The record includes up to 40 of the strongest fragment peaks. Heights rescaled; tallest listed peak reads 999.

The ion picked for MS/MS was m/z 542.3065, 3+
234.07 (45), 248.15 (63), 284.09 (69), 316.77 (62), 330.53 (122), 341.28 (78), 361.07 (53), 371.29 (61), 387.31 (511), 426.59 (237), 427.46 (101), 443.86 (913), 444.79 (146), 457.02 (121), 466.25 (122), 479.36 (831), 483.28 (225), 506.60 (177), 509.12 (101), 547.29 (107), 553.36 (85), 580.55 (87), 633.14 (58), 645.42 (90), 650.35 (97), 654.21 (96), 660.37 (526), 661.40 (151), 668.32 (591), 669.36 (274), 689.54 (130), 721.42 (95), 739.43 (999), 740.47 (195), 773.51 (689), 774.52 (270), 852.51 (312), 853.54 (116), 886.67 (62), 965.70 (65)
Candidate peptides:
- HPLQAILLADSFATK	99%
Formula: C75H121N19O21
Calculated monoisotopic mass: 1623.8984 Da
Mass error: -0.5 ppm
Cleavages seen: 9 of 14
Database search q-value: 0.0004
What each peak is: 248.15 y2, 387.31 b7++, 426.59 y8++, 443.86 b8++, 466.25 y4, 479.36 b9++, 483.28 y9++, 547.29 b5, 553.36 y5, 580.55 b11++, 650.35 y6-H2O, 654.21 b12++, 660.37 b6, 661.40 b6 13C, 668.32 y6, 669.36 y6 13C, 689.54 b13++, 739.43 y7, 740.47 y7 13C, 773.51 b7, 774.52 b7 13C, 852.51 y8, 853.54 y8 13C, 886.67 b8, 965.70 y9

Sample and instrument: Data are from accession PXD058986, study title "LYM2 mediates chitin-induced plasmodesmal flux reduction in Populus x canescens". organism=Populus tremula x Populus alba. Protease for the digest: trypsin. The spectra were recorded on LTQ Orbitrap Velos. Fragment m/z values are accurate only to about 0.5.